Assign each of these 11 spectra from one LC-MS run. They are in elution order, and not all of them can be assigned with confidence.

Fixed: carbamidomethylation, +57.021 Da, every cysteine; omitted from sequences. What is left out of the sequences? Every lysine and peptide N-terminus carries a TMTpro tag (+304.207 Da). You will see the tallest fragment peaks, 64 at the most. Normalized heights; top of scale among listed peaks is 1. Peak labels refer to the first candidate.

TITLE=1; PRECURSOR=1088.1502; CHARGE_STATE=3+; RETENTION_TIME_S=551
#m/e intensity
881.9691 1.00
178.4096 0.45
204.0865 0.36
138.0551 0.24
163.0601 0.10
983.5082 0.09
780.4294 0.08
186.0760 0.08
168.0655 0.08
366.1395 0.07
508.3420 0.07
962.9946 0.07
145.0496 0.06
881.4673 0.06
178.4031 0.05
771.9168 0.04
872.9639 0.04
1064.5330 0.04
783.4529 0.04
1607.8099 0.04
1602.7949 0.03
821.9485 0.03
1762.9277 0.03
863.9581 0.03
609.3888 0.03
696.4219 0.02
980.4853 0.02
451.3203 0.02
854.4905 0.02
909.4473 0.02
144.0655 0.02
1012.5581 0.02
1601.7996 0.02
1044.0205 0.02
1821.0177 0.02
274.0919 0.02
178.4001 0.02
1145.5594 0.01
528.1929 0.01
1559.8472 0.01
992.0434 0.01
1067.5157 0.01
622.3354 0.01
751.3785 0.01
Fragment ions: 138.0551 is HexNAc fragment oxonium, 144.0655 is HexNAc fragment oxonium, 168.0655 is HexNAc-2H2O oxonium, 186.0760 is HexNAc-H2O oxonium, 204.0865 is HexNAc oxonium, 366.1395 is HexHexNAc oxonium, 451.3203 is y1, 508.3420 is y2, 528.1929 is Hex2HexNAc oxonium, 609.3888 is y3, 696.4219 is y4, 780.4294 is Y0(2+), 783.4529 is y5, 854.4905 is y6, 881.9691 is Y1(2+), 983.5082 is Y2(2+), 1012.5581 is y8, 1064.5330 is Y3(2+), 1145.5594 is Y4(2+), 1559.8472 is Y0, 1762.9277 is Y1
Sequences that fit:
1. N(HexNAc2Hex8)ESAASSTGK - 90%

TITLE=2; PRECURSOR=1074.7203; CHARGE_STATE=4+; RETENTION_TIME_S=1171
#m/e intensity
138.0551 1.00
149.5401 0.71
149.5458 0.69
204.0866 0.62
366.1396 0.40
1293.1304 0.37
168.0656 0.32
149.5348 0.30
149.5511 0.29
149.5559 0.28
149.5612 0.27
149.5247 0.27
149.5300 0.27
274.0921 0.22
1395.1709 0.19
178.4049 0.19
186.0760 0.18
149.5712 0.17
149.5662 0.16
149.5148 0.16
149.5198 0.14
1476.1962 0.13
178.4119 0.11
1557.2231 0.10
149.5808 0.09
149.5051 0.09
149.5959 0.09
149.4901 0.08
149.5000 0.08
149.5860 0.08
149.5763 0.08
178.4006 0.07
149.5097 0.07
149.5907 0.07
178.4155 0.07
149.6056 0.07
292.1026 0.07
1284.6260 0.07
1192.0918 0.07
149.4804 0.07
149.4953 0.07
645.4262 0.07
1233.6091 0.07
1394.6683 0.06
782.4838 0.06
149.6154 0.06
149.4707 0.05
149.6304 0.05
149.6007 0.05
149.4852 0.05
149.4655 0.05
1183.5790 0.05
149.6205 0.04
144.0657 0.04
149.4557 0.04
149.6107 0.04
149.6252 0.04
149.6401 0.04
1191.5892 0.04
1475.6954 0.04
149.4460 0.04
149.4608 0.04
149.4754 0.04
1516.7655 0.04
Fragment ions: none made
Sequences that fit: no reliable match

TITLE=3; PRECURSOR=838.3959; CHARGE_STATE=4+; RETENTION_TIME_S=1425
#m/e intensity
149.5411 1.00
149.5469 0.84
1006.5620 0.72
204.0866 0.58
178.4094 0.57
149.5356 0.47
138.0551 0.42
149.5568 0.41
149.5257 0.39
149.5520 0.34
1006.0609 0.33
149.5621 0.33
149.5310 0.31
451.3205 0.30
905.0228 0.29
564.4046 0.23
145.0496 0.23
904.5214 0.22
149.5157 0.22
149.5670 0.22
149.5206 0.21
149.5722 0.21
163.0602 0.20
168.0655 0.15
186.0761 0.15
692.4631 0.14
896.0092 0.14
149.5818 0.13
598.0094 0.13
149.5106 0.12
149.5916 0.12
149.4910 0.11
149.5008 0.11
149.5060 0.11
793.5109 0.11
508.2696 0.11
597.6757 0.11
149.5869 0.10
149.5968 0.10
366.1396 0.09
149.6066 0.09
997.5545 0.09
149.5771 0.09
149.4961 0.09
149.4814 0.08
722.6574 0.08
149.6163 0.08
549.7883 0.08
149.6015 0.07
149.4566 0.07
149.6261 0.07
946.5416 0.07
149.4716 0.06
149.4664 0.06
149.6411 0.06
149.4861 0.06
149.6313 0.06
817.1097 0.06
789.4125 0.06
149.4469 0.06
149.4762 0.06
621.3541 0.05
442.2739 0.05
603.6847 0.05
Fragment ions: 138.0551 is HexNAc fragment oxonium, 168.0655 is HexNAc-2H2O oxonium, 186.0761 is HexNAc-H2O oxonium, 204.0866 is HexNAc oxonium, 366.1396 is HexHexNAc oxonium, 442.2739 is b1, 451.3205 is y1, 508.2696 is b6(2+), 549.7883 is b7-H2O(2+), 564.4046 is y2, 692.4631 is y3, 793.5109 is y4, 904.5214 is Y0(2+), 905.0228 is Y0(2+) isotope, 1006.0609 is Y1(2+), 1006.5620 is Y1(2+) isotope
Sequences that fit:
1. HTNMN(HexNAc2Hex7)LTQLK picked at isotope +2 - 90%

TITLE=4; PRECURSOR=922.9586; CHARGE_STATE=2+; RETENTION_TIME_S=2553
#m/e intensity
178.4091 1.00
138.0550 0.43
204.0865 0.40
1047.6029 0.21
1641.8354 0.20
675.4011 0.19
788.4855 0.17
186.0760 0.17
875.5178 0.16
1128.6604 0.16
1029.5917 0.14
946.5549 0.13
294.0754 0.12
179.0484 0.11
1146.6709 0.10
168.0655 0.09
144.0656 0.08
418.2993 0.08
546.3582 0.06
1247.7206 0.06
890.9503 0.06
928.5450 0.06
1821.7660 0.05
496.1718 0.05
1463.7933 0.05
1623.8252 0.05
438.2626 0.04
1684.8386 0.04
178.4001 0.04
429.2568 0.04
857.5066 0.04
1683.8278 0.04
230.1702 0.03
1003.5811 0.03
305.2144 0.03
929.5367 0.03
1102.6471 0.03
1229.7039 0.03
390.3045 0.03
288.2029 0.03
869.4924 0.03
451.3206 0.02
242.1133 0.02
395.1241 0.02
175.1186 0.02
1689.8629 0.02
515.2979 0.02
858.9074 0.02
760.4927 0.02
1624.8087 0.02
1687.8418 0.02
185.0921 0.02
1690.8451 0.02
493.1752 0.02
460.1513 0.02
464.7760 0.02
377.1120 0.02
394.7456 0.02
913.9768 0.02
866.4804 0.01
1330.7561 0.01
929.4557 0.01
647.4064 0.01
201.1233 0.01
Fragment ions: 138.0550 is HexNAc fragment oxonium, 144.0656 is HexNAc fragment oxonium, 168.0655 is HexNAc-2H2O oxonium, 179.0484 is y1, 186.0760 is HexNAc-H2O oxonium, 201.1233 is int(LS), 204.0865 is HexNAc oxonium, 294.0754 is y2, 305.2144 is tag ion, 377.1120 is y3-H2O, 390.3045 is a1, 395.1241 is y3, 418.2993 is b1, 496.1718 is y4, 546.3582 is b2, 647.4064 is a3, 675.4011 is b3, 760.4927 is a4, 788.4855 is b4, 857.5066 is b5-H2O, 875.5178 is b5, 928.5450 is b6-H2O, 929.5367 is b6-NH3, 946.5549 is b6, 1029.5917 is b7-H2O, 1047.6029 is b7, 1128.6604 is b8-H2O, 1146.6709 is b8, 1229.7039 is b9-H2O, 1247.7206 is b9, 1330.7561 is b10-H2O, 1463.7933 is b11, 1641.8354 is Y0
Sequences that fit:
1. IQELSATVTTDC with O-linked sugar of composition HexNAc1 (+203.079 Da) (unlocalised) - 90%

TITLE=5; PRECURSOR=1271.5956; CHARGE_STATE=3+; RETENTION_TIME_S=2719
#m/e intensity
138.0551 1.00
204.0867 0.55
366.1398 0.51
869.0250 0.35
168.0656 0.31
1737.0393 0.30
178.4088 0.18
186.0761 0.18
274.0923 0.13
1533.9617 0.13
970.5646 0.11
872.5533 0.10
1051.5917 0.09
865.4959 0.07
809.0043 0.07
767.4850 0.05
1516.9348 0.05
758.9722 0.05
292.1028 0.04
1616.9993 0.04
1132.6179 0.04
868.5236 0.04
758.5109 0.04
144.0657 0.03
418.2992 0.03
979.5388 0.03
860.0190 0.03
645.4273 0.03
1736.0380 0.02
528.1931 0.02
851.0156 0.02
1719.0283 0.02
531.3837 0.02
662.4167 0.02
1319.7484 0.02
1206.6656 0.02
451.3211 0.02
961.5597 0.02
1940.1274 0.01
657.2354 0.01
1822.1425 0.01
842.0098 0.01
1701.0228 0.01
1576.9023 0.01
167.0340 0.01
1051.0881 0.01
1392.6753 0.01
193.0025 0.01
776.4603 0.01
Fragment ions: 138.0551 is HexNAc fragment oxonium, 144.0657 is HexNAc fragment oxonium, 168.0656 is HexNAc-2H2O oxonium, 186.0761 is HexNAc-H2O oxonium, 204.0867 is HexNAc oxonium, 274.0923 is NeuAc-H2O oxonium, 292.1028 is NeuAc oxonium, 366.1398 is HexHexNAc oxonium, 418.2992 is b1, 451.3211 is y1, 528.1931 is Hex2HexNAc oxonium, 531.3837 is b2, 645.4273 is b3, 657.2354 is HexHexNAcNeuAc oxonium, 662.4167 is y3, 758.5109 is b4, 767.4850 is Y0(2+), 776.4603 is y4, 869.0250 is Y1(2+), 872.5533 is b5, 970.5646 is Y2(2+), 1051.5917 is Y3(2+), 1132.6179 is Y4(2+), 1533.9617 is Y0, 1737.0393 is Y1, 1940.1274 is Y2
Sequences that fit:
1. LLNINPN(HexNAc5Hex6NeuAc1)K - 90%

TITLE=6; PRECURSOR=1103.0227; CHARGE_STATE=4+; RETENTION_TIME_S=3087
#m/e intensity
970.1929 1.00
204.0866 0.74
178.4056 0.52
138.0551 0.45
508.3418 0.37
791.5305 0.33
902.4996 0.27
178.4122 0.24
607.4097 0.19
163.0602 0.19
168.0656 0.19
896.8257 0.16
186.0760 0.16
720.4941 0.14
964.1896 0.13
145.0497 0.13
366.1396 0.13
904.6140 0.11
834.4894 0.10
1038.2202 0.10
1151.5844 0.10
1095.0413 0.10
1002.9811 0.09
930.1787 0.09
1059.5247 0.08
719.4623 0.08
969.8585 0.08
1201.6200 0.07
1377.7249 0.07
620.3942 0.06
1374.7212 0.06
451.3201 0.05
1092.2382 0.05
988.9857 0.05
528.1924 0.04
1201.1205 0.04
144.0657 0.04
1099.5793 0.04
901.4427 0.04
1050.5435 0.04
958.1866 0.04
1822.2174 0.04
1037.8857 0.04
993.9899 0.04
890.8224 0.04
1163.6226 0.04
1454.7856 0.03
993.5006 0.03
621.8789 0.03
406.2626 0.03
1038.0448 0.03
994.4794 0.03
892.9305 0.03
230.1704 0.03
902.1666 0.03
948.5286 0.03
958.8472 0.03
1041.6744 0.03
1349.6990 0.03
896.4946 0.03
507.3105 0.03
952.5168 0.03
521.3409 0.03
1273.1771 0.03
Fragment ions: none made
Sequences that fit: unknown

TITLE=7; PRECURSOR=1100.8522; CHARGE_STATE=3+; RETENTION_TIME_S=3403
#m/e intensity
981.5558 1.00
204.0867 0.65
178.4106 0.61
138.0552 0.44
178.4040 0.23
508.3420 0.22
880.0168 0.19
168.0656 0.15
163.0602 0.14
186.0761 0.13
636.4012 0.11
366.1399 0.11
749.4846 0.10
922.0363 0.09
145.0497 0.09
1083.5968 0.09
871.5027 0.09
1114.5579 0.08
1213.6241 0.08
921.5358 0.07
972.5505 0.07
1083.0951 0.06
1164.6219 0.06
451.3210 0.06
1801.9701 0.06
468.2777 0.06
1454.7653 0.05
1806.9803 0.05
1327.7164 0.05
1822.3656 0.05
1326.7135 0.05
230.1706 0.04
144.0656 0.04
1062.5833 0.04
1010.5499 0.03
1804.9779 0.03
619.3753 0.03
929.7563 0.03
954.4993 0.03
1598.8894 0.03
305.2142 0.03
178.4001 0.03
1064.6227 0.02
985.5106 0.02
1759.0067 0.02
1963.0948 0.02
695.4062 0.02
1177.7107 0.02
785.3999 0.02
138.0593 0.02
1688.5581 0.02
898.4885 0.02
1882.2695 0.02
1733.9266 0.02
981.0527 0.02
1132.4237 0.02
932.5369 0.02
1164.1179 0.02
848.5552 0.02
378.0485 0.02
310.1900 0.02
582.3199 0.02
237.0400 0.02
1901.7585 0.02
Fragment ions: 138.0552 is HexNAc fragment oxonium, 144.0656 is HexNAc fragment oxonium, 168.0656 is HexNAc-2H2O oxonium, 186.0761 is HexNAc-H2O oxonium, 204.0867 is HexNAc oxonium, 305.2142 is tag ion, 310.1900 is y3-NH3(2+), 366.1399 is HexHexNAc oxonium, 451.3210 is y1, 468.2777 is b1, 508.3420 is y2, 582.3199 is b2, 619.3753 is y3-NH3, 636.4012 is y3, 695.4062 is b3, 749.4846 is y4, 848.5552 is y5, 880.0168 is Y0(2+), 981.5558 is Y1(2+), 1010.5499 is b6, 1064.6227 is y7, 1083.0951 is Y2(2+), 1083.5968 is Y2(2+) isotope, 1164.1179 is Y3(2+), 1164.6219 is Y3(2+) isotope, 1177.7107 is y8
Sequences that fit:
1. YN(HexNAc2Hex7)LSEVLQGK picked at isotope +1 - 90%

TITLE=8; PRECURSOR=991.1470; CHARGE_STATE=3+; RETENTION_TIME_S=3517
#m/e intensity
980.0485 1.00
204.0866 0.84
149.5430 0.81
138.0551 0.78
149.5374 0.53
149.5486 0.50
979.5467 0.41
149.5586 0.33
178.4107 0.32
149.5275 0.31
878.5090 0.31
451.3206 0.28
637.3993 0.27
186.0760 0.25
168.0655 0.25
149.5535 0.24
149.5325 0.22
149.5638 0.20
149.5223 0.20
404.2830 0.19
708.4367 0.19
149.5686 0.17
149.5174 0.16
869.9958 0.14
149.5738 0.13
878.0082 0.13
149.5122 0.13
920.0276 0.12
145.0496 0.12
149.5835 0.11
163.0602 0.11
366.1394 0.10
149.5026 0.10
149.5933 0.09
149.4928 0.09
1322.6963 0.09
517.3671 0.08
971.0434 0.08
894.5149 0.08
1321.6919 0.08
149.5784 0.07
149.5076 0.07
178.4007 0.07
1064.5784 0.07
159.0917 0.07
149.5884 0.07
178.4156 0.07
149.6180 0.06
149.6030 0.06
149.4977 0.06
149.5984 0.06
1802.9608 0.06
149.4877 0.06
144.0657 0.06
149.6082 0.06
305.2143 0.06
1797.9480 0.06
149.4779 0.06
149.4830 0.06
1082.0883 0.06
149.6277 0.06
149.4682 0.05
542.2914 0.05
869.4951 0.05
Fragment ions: 138.0551 is HexNAc fragment oxonium, 144.0657 is HexNAc fragment oxonium, 159.0917 is W immonium, 168.0655 is HexNAc-2H2O oxonium, 186.0760 is HexNAc-H2O oxonium, 204.0866 is HexNAc oxonium, 305.2143 is tag ion, 366.1394 is HexHexNAc oxonium, 404.2830 is b1, 451.3206 is y1, 517.3671 is b2, 637.3993 is y2, 708.4367 is y3, 878.0082 is Y0(2+), 894.5149 is y4, 979.5467 is Y1(2+)
Sequences that fit:
1. VIN(HexNAc2Hex5)ETWAWK - 90%

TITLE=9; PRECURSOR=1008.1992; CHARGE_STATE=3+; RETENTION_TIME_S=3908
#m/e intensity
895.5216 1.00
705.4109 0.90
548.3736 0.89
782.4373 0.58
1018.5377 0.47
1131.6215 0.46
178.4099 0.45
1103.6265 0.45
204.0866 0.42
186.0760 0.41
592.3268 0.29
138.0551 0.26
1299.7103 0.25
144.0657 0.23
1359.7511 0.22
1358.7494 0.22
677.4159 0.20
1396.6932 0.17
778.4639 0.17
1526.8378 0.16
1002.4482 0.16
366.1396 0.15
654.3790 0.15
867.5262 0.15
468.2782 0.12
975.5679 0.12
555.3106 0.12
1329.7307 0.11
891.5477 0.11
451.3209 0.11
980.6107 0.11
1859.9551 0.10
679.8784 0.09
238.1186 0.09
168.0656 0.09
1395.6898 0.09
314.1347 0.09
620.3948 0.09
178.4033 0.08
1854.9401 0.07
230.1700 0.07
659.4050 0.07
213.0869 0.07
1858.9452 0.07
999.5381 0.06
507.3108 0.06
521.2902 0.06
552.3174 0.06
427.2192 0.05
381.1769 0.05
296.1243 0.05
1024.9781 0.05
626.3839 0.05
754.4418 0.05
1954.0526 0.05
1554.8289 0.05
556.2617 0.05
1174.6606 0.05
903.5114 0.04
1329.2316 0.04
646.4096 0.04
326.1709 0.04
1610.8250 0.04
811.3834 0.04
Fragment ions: 138.0551 is HexNAc fragment oxonium, 144.0657 is HexNAc fragment oxonium, 168.0656 is HexNAc-2H2O oxonium, 186.0760 is HexNAc-H2O oxonium, 204.0866 is HexNAc oxonium, 213.0869 is int(PD), 296.1243 is int(PTD-H2O), 314.1347 is int(PTD), 326.1709 is int(DLP), 366.1396 is HexHexNAc oxonium, 427.2192 is int(LPTD), 451.3209 is y1, 521.2902 is b2, 548.3736 is y2, 552.3174 is y7(2+), 556.2617 is int(PDLTE), 592.3268 is b3, 659.4050 is y3-H2O, 677.4159 is y3, 679.8784 is y10(2+), 705.4109 is b4, 778.4639 is y4, 891.5477 is y5, 903.5114 is b6, 1018.5377 is b7, 1103.6265 is y7, 1131.6215 is b8, 1174.6606 is y8, 1299.7103 is b10, 1329.2316 is Y0(2+), 1329.7307 is Y0(2+) isotope, 1358.7494 is y10, 1359.7511 is y10 isotope, 1526.8378 is y12, 1554.8289 is b13
Sequences that fit:
1. SEALPTDLPAPSAPDLTEPK with O-linked sugar of composition HexNAc1Hex1 (+365.132 Da) (unlocalised) - 90%

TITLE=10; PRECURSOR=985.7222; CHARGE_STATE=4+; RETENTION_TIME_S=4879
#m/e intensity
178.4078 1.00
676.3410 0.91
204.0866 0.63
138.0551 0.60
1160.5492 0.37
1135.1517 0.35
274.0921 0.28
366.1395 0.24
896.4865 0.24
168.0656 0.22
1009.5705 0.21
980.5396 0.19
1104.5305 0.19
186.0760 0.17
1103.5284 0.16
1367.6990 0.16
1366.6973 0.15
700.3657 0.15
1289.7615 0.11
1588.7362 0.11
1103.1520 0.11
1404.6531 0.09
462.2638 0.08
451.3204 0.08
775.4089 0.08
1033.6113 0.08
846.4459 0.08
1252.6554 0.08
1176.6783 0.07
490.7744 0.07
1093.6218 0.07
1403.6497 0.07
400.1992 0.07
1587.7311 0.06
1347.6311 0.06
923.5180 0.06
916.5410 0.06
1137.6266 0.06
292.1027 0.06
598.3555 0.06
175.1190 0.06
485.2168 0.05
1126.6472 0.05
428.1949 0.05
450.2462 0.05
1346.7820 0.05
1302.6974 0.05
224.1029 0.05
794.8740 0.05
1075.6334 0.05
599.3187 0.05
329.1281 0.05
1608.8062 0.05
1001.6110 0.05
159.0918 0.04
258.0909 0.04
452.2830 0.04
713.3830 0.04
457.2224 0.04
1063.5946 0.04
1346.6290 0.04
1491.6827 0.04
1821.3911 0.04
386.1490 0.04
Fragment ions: 138.0551 is HexNAc fragment oxonium, 168.0656 is HexNAc-2H2O oxonium, 186.0760 is HexNAc-H2O oxonium, 204.0866 is HexNAc oxonium, 274.0921 is NeuAc-H2O oxonium, 292.1027 is NeuAc oxonium, 366.1395 is HexHexNAc oxonium, 451.3204 is y1, 462.2638 is y5(2+), 490.7744 is y6(2+), 598.3555 is y2, 713.3830 is y3, 916.5410 is y6-CH4SO, 923.5180 is y5, 980.5396 is y6, 1033.6113 is Y0(2+), 1093.6218 is y7, 1135.1517 is Y1(2+)
Sequences that fit:
1. LNN(HexNAc3Hex6NeuAc1)ITIIGPLDM(ox)K picked at isotope +1 - 90%

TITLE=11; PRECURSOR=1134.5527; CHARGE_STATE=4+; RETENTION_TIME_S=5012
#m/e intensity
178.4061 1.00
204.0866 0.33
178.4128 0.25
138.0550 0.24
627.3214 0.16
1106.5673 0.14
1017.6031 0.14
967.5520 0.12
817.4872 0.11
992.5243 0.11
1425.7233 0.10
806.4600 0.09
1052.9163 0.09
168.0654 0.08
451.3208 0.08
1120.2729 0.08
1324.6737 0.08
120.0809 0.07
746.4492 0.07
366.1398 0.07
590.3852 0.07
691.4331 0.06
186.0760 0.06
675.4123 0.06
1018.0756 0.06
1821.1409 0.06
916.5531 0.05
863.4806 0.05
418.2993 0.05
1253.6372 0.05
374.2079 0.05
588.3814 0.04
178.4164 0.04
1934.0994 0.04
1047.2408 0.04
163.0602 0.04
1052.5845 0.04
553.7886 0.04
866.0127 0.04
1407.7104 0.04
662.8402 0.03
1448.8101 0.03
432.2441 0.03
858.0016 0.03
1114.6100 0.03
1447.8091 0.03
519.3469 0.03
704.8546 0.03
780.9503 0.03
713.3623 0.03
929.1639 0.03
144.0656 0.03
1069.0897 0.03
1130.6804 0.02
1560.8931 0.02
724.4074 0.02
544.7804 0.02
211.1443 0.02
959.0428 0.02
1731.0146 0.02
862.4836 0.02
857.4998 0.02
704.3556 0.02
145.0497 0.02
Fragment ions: 120.0809 is F immonium, 138.0550 is HexNAc fragment oxonium, 144.0656 is HexNAc fragment oxonium, 168.0654 is HexNAc-2H2O oxonium, 186.0760 is HexNAc-H2O oxonium, 204.0866 is HexNAc oxonium, 211.1443 is int(PL), 366.1398 is HexHexNAc oxonium, 374.2079 is int(PLY), 418.2993 is b1, 451.3208 is y1, 519.3469 is b2, 588.3814 is y2, 590.3852 is b3, 675.4123 is y3, 691.4331 is b4, 746.4492 is y4, 806.4600 is b5, 817.4872 is y5, 857.4998 is y13-NH3(2+), 858.0016 is y13-NH3(2+) isotope, 863.4806 is b6, 866.0127 is y13(2+), 916.5531 is y6, 992.5243 is b7, 1017.6031 is y7, 1052.5845 is Y0(3+), 1052.9163 is Y0(3+) isotope, 1106.5673 is b8, 1120.2729 is Y1(3+), 1130.6804 is y8, 1253.6372 is b9, 1324.6737 is b10, 1407.7104 is b11-H2O, 1425.7233 is b11, 1731.0146 is y13
Sequences that fit:
1. ITATDGENFATPLYIN(HexNAc2Hex6)ITVAASHK picked at isotope +1 - 90%

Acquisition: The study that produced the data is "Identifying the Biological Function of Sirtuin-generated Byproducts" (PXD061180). Species sampled: Homo sapiens. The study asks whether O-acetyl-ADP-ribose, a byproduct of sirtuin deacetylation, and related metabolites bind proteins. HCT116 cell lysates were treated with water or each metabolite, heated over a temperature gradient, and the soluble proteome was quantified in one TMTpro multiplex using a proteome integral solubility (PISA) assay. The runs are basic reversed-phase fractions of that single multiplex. Sample details: strain: HCT116; material: cell lysate; extract: soluble fraction after 48-58 °C heat gradient; multiplexed treatments: water control, O-acetyl-ADP-ribose, ADP-ribose, nicotinamide, NAD, AMP (1 mM each). The protease here was trypsin. Spectra from Orbitrap Fusion Lumos, fragmentation method HCD.